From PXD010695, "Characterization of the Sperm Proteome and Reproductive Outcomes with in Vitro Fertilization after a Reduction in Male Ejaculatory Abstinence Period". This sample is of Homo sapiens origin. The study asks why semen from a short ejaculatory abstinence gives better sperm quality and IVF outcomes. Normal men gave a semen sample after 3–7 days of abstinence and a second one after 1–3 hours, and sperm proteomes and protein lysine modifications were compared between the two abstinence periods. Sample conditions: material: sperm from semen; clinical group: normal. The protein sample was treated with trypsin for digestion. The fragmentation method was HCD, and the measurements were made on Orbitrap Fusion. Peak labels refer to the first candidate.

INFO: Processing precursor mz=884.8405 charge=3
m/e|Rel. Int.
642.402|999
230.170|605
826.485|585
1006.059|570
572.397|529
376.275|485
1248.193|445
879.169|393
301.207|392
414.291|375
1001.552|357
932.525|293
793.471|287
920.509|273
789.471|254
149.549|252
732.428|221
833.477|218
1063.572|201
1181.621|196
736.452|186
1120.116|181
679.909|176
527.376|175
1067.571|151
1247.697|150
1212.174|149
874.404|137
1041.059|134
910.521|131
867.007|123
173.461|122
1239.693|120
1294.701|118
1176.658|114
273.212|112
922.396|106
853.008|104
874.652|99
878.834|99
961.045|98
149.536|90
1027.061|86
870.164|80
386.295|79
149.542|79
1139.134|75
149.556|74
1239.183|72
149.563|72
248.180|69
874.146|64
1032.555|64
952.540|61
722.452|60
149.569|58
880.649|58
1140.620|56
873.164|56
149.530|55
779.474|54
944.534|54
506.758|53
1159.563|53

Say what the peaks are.
376.28 → y1 +K(tmt)
572.40 → y3 +PV
732.43 → y4 +C(cam)
833.48 → y5 +T
920.51 → y6 +S
1067.57 → y7 +F
1181.62 → y8 +N
1294.70 → y9 +L
826.49 → y10++ +K(tmt)
932.53 → y12++ +PD
1006.06 → y13++ +F
1063.57 → y14++ +D
1120.12 → y15++ +L
1176.66 → y16++ +I
301.21 → b1 +(tmt)-A
414.29 → b2 +I
527.38 → b3 +L
642.40 → b4 +D
789.47 → b5 +F
1001.55 → b7 +PD
679.91 → b8++ +K(tmt)
736.45 → b9++ +L
793.47 → b10++ +N
867.01 → b11++ +F
910.52 → b12++ +S
961.05 → b13++ +T
1041.06 → b14++ +C(cam)
952.54 → b13-NH3++
1032.56 → b14-NH3++
273.21 → a1
386.30 → a2
878.83 → prec-H2O+++
879.17 → prec-NH3+++
230.17 → intact tag

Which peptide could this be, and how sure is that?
{"(tmt)-AILDFPDK(tmt)LNFSTC(cam)PVK(tmt)": "99%"}

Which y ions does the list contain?
y1, y3, y4, y5, y6, y7, y8, y9, y10, y12, y13, y14, y15 and y16.

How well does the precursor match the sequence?
With a calculated m/z of 884.8395, the error comes to +1.2 ppm.